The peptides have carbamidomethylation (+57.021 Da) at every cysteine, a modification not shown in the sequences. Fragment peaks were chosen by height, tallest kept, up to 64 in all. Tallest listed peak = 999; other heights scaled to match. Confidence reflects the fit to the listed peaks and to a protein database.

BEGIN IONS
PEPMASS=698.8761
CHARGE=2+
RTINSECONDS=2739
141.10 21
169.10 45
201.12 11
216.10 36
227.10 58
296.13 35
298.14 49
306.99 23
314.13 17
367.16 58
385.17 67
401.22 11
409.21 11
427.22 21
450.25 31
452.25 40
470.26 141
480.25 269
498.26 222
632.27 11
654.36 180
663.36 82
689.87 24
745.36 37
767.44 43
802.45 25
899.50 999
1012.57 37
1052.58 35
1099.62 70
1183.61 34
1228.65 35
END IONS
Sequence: APESIPSLEALNR
Est. probability: 99%
Not ruled out: none found
Monoisotopic mass: 1395.7358 Da; Bond coverage: 6 of 12; Stretches of unproven order: S7-R13
Peak annotations: 141.10 a2; 169.10 b2; 201.12 SI internal; 227.10 PE internal; 296.13 PES-H2O internal; 298.14 b3; 314.13 PES internal; 367.16 b4-H2O; 385.17 b4; 427.22 PESI internal; 450.25 y8²⁺; 470.26 a5; 480.25 b5-H2O; 498.26 b5; 654.36 y12-H2O²⁺; 663.36 y12²⁺; 689.87 p-H2O²⁺; 802.45 y7; 899.50 y8; 1012.57 y9; 1099.62 y10; 1228.65 y11

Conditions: Sample origin: Homo sapiens. Peptides were fragmented with HCD.